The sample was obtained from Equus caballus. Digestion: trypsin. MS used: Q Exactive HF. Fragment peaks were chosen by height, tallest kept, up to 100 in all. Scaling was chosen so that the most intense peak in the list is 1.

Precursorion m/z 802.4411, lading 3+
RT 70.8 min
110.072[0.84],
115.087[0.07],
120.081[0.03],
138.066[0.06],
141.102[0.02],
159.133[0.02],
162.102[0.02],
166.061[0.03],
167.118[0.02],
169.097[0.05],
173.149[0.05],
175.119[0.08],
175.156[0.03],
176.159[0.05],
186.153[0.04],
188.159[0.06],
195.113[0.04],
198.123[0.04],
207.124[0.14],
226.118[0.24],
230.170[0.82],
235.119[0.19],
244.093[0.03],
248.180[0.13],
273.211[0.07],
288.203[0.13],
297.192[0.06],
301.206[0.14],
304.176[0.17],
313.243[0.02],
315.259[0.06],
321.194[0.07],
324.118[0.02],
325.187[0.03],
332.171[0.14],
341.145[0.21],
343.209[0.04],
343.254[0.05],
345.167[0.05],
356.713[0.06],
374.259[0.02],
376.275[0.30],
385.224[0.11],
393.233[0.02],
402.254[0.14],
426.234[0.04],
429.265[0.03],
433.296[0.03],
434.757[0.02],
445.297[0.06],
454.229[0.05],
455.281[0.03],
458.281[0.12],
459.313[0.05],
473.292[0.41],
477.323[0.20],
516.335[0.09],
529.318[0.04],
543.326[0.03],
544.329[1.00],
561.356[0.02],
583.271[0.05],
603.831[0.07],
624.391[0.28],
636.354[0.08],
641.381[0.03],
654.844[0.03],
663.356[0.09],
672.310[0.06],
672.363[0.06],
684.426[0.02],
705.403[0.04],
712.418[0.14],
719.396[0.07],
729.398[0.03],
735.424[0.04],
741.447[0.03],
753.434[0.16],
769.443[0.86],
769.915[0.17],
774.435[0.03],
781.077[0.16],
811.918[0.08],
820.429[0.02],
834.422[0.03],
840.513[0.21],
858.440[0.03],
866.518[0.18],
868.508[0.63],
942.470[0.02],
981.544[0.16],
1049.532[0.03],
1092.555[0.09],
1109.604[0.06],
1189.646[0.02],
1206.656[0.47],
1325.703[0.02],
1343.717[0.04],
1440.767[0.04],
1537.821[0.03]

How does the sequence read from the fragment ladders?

The precursor ion at m/z 802.4411 carries charge 3+, so its neutral mass is 2404.301 Da.

y ladder (C-terminus first), start = water + proton (19.018):
y1 376.275: +357.257 = K(+229.16)
y2 477.323: +101.048 = T
y3 624.391: +147.068 = F
y4 753.434: +129.043 = E
y5 866.518: +113.084 = L/I
y6 981.544: +115.026 = D
y7 1109.604: +128.060 = Q
y8 1206.656: +97.052 = P
y9 1343.717: +137.061 = H
y10 1440.767: +97.050 = P
y11 1537.821: +97.054 = P
Difference between MH+ and the last y ion: 867.49 = an open gap

b series (read from the N-terminus; start 1.007, a proton):
b1 301.206: +300.199 = A with the terminal +229.16
b2 402.254: +101.048 = T
b3 473.292: +71.038 = A
b4 544.329: +71.037 = A
b5 641.381: +97.052 = P
b6 712.418: +71.037 = A
b7 769.443: +57.025 = G
b8 868.508: +99.065 = V

We match the spectrum to [TMT6plex]-ATAAPAGVPPHPQDLEFTK[TMT6plex], calculated mass 2404.316 Da. Note that the steps do not separate L from I.

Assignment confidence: 0.99
Peak identities: H immonium = 110.072, F immonium = 120.081, AP-28 internal = 141.102, PP-28 internal = 167.118, AP internal = 169.097, PP internal = 195.113, PQ-28 internal = 198.123, PH-28 internal = 207.124, PQ internal = 226.118, intact tag = 230.170, PH internal = 235.119, QD internal = 244.093, a1 = 273.211, b1 = 301.206, PAGV internal = 325.187, PPH internal = 332.171, PQD internal = 341.145, a2 = 374.259, y1 = 376.275, b2 = 402.254, a3 = 445.297, PQDL internal = 454.229, b3-18 = 455.281, y2-18 = 459.313, b3 = 473.292, y2 = 477.323, a4 = 516.335, b4 = 544.329, PQDLE internal = 583.271, y8^2+ = 603.831, y3 = 624.391, b5 = 641.381, y9-18^2+ = 663.356, PPHPQD internal = 672.310, y9^2+ = 672.363, a6 = 684.426, b6 = 712.418, y4-18 = 735.424, a7 = 741.447, y4 = 753.434, b7 = 769.443, a8 = 840.513, y5 = 866.518, b8 = 868.508, y6 = 981.544, y7 = 1109.604, y8 = 1206.656, y9-18 = 1325.703, y9 = 1343.717, y10 = 1440.767, y11 = 1537.821